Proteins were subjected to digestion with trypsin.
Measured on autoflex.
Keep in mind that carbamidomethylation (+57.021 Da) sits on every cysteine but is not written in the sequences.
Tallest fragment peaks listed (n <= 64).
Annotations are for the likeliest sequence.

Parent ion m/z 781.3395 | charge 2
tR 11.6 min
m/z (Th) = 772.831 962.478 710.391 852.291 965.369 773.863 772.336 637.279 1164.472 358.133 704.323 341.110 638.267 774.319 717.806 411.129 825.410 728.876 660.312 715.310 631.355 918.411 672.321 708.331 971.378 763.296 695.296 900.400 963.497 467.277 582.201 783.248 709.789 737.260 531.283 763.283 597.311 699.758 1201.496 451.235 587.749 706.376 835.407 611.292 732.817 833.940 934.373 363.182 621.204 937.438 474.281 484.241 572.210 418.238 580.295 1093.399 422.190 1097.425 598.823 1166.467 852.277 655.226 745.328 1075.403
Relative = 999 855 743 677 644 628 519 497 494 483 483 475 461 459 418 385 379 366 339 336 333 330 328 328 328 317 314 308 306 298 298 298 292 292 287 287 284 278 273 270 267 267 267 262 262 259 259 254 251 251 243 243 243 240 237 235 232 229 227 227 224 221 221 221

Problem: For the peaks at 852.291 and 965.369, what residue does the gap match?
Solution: For a gap of 113.078, the match is leucine or isoleucine (L/I), with residue mass 113.084.

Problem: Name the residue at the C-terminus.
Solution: Lysine, i.e. K.

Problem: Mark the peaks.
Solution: y5 (597.311), y6 +L (710.391), y7 +D (825.410), y8 +H (962.478), y9^2 +V (531.283), y10^2 +C (611.292), b3 +[Gln->pyro-Glu]-QDN (341.110), b6 +CVH (737.260), b7 +D (852.291), b8 +L (965.369), b10 +QA (1164.472), y5-17 (580.295), b5-18 (582.201), prec-18^2 (772.336), prec-17^2 (772.831)

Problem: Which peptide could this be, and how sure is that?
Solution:
1. [Gln->pyro-Glu]-QDNCVHDLQAHNK (99%)

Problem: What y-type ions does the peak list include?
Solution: y5, y6, y7, y8, y9 and y10.